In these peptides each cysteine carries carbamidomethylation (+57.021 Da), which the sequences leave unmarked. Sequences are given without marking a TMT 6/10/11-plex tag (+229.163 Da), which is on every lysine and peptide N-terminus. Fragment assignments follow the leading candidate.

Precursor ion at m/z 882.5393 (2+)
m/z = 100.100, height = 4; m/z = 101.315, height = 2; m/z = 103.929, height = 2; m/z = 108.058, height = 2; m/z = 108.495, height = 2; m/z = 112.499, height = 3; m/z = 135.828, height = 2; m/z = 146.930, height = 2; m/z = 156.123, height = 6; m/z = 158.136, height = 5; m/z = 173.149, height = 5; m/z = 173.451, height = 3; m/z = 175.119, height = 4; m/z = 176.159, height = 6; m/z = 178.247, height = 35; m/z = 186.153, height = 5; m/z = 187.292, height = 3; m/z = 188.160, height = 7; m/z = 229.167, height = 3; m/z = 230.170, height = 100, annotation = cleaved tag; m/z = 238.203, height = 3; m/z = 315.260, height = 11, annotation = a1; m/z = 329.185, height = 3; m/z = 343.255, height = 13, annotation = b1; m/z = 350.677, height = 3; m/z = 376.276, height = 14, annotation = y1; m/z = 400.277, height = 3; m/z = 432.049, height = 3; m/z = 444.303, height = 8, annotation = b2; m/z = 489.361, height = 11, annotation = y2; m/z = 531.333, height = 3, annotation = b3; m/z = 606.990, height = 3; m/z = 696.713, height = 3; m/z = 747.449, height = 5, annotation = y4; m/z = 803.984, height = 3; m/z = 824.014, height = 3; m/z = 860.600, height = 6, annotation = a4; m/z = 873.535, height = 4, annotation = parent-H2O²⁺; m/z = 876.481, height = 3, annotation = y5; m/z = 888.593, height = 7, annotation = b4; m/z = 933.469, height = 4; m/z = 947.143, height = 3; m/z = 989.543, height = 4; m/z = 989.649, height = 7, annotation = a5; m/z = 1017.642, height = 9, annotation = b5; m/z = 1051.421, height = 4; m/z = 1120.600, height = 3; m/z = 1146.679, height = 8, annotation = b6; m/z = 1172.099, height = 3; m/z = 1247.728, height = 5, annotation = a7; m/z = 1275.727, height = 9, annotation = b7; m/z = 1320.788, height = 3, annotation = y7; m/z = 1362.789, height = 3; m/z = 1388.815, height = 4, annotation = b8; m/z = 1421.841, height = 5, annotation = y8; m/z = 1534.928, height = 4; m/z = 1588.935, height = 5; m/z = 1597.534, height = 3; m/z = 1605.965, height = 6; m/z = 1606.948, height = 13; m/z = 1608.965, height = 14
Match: LTSKEEELK
Posterior probability: 0.99
Mods: only the fixed ones
Chemical formula: C70[13C]12H141N14[15N]3O24
Monoisotopic mass: 1763.0649 Da
Precursor error: -0.5 ppm
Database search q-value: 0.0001
Species: Homo sapiens
Precursor neutral mass: 1763.064 Da
Order not fixed by the main ion series: none

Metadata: Sample from Homo sapiens. Digestion protease: trypsin. The mass spectrometer was Q Exactive.